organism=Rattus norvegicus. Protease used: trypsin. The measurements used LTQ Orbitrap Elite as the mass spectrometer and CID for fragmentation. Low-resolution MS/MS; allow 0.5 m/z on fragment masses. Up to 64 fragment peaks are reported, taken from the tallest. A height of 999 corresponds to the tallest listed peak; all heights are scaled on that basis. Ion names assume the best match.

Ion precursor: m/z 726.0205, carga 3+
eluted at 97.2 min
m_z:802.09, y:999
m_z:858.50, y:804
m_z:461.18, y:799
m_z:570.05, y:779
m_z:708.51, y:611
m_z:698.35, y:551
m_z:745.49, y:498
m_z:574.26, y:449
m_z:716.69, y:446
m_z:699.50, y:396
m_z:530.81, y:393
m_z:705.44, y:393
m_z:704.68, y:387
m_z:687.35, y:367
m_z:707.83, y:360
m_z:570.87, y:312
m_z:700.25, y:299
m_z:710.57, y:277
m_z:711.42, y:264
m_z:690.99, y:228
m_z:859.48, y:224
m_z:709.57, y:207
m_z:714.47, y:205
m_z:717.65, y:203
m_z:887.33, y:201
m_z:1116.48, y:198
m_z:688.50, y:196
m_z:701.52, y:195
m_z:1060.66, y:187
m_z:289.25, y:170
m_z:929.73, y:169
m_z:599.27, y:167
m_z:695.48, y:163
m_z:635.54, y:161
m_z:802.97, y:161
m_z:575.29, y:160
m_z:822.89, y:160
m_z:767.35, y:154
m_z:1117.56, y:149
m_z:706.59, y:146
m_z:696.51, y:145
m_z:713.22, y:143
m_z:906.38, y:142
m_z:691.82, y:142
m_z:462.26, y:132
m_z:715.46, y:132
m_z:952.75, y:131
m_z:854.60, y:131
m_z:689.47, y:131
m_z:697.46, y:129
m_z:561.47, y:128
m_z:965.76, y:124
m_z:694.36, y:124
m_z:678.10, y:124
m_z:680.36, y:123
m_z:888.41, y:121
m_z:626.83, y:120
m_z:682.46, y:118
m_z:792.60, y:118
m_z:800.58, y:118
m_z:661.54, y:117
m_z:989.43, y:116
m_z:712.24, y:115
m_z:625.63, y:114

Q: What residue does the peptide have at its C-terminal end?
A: Residue: arginine (R).

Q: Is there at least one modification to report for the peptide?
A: Yes; carbamidomethylation on C1 and carbamidomethylation on C7.

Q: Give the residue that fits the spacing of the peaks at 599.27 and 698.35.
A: The two peaks differ by 99.08; this matches valine (V), residue mass 99.07.

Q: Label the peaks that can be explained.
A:
m/z 289.25: y2
m/z 461.18: y4
m/z 462.26: y4 isotope
m/z 530.81: y9 2+
m/z 574.26: y5
m/z 575.29: y5 isotope
m/z 599.27: b5
m/z 680.36: b6-H2O
m/z 687.35: y6
m/z 688.50: y6 isotope
m/z 698.35: b6
m/z 745.49: b12 2+
m/z 800.58: y7
m/z 802.09: b13 2+
m/z 858.50: b14 2+
m/z 1060.66: y9
m/z 1116.48: b9
m/z 1117.56: b9 isotope

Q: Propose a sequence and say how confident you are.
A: C(cam)IDPIVC(cam)EEPYLLIGDNR
ID confidence: near certain, 99%

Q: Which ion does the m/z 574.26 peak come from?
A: The peak at m/z 574.26 is the ion y5, which here means the last 5 residues (IGDNR), charge 1+.

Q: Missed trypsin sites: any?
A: None were missed.